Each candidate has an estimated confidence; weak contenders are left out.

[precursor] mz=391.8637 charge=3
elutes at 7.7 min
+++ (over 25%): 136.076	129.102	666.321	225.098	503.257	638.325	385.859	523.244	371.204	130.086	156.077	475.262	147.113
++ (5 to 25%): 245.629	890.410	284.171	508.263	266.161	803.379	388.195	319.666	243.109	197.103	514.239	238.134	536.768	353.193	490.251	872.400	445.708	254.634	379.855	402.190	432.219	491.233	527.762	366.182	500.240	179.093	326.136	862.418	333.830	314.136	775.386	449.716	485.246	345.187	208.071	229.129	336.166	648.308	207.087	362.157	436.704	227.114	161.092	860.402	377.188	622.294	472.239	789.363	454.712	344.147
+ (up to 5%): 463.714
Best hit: TSRSAYHSHK [99%]
Modifications: none; Molecular formula: C49H76N18O16; Mass error: +0.5 ppm; Share of listed intensity explained: 77%; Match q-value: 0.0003; Observed mass: 1172.569 Da
Fragment ions: y1 (147.113); y2 (284.171); y3 (371.204); y4 (508.263); y4++ (254.634); y5++ (336.166); y9++ (536.768); b3 (345.187); b4 (432.219); b5 (503.257); b6 (666.321); b7 (803.379); b7++ (402.190); b8 (890.410); b8++ (445.708); b9++ (514.239); y1-H2O (129.102); y1-NH3 (130.086); y2-H2O (266.161); y3-H2O (353.193); y4-H2O (490.251); y4-NH3 (491.233); y4-H2O++ (245.629); y9-H2O++ (527.762); b5-H2O (485.246); b6-H2O (648.308); b8-H2O (872.400); b8-H2O++ (436.704); a2 (161.092); a5 (475.262); a6 (638.325); a7 (775.386); a8 (862.418); precursor-H2O+++ (385.859); int HS-CO (197.103); int HS-H2O (207.087); int HS (225.098); int HSH-H2O (344.147); int HSH (362.157); imm(Y) (136.076)

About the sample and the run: Proteins were cut into peptides with trypsin. Run on Orbitrap Exploris 480, fragmented with HCD.